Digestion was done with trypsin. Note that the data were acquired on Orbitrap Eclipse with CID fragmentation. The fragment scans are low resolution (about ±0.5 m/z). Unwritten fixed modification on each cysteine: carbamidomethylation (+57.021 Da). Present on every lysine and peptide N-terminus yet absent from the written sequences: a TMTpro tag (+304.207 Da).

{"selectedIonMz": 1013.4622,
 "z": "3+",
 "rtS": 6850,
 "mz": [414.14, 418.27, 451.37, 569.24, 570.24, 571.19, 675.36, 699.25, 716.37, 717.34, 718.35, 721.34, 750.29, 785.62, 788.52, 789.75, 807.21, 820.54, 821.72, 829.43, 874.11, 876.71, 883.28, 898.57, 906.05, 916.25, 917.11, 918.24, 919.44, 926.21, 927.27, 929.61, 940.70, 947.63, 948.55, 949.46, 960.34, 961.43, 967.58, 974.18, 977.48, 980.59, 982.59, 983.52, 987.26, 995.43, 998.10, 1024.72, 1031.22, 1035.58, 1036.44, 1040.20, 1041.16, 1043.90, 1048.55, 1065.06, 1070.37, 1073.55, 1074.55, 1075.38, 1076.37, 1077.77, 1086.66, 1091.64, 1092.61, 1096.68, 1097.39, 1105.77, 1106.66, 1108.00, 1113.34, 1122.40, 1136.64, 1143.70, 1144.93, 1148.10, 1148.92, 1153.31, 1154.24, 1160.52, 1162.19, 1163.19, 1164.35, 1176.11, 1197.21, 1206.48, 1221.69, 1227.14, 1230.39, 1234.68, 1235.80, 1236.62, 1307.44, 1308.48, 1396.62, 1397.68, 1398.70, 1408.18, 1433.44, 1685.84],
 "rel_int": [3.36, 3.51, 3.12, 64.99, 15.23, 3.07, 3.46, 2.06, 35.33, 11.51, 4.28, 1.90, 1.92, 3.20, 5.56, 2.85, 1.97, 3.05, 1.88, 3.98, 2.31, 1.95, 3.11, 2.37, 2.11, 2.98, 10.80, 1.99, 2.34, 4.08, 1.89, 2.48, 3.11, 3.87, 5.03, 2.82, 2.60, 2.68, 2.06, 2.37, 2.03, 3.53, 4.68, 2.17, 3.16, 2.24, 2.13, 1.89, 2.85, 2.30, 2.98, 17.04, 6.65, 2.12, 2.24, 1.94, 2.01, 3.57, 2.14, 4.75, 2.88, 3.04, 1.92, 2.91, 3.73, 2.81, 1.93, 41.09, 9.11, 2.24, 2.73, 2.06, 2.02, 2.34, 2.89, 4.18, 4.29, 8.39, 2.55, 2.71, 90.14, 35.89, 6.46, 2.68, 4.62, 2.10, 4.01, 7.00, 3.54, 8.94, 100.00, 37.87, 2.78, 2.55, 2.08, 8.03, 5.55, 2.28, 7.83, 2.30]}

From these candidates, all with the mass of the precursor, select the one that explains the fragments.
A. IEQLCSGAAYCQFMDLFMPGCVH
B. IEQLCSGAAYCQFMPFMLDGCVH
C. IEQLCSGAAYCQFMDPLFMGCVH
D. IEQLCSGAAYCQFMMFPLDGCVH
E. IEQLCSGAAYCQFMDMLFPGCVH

Answer: E, IEQLCSGAAYCQFMDMLFPGCVH.

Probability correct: 0.99
Matched peaks: 569.24 y5, 716.37 y6, 829.43 y7, 1206.48 y10, 418.27 b1, 675.36 b3, 788.52 b4, 948.55 b5, 1035.58 b6, 1092.61 b7, 1234.68 b9, 1397.68 b10, 1685.84 b12, 917.11 b13++, 1040.20 b15++, 1105.77 b16++, 1162.19 b17++, 1235.80 b18++, 1153.31 b17-H2O++, 570.24 y5 iso1, 717.34 y6 iso1, 949.46 b5 iso1, 1398.70 b10 iso1